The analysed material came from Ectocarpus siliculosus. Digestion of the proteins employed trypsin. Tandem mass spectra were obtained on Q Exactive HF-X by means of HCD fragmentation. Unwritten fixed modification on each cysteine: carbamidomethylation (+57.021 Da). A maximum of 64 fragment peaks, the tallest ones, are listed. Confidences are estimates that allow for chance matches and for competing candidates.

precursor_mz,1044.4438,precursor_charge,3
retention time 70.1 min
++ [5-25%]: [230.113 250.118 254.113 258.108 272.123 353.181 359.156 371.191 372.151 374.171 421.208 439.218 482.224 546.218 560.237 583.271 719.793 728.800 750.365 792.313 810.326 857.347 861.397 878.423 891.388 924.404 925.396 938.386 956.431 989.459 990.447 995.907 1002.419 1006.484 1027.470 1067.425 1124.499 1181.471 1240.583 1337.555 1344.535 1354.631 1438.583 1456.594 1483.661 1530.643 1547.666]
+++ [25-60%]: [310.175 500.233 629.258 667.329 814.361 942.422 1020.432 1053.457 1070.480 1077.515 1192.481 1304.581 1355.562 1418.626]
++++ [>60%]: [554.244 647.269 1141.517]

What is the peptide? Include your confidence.
SPSVEM(+15.99)PFEGDYTQENYAQQM(+15.99)IDEYK
Probability: 99%
Runners-up: none

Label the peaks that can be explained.
230.113 = internal-TQ, 254.113 = b3-H2O, 258.108 = internal-QE, 272.123 = b3, 310.175 = y2, 353.181 = b4-H2O, 359.156 = internal-TQE, 371.191 = b4, 372.151 = internal-QEN, 374.171 = internal-PFE, 421.208 = y3-H2O, 439.218 = y3, 482.224 = b5-H2O, 500.233 = b5, 546.218 = internal-PFEGD, 554.244 = y4, 560.237 = internal-PSVEM(+15.99), 583.271 = b6-CH4SO, 629.258 = b6-H2O, 647.269 = b6, 667.329 = y5, 750.365 = y6-CH4SO, 814.361 = y6, 878.423 = y7-CH4SO, 891.388 = b8, 924.404 = y7-H2O, 925.396 = y7-NH3, 942.422 = y7, 956.431 = b9-CH4SO, 1002.419 = b9-H2O, 1006.484 = y8-CH4SO, 1020.432 = b9, 1053.457 = y8-NH3, 1070.480 = y8, 1077.515 = y9-CH4SO, 1124.499 = y9-NH3, 1141.517 = y9, 1192.481 = b11, 1240.583 = y10-CH4SO, 1304.581 = y10, 1354.631 = y11-CH4SO, 1418.626 = y11, 1438.583 = b13-H2O, 1456.594 = b13, 1483.661 = y12-CH4SO, 1530.643 = y12-NH3, 1547.666 = y12

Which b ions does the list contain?
b3, b4, b5, b6, b8, b9, b11 and b13.

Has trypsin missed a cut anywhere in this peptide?
It has none.

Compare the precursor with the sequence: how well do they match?
A theoretical m/z of 1044.4426 puts the error at +1.2 ppm.

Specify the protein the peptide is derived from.
glycerophosphodiester phosphodiesterase (Esi_0132_0008, D8LEK2), residues 224 to 249.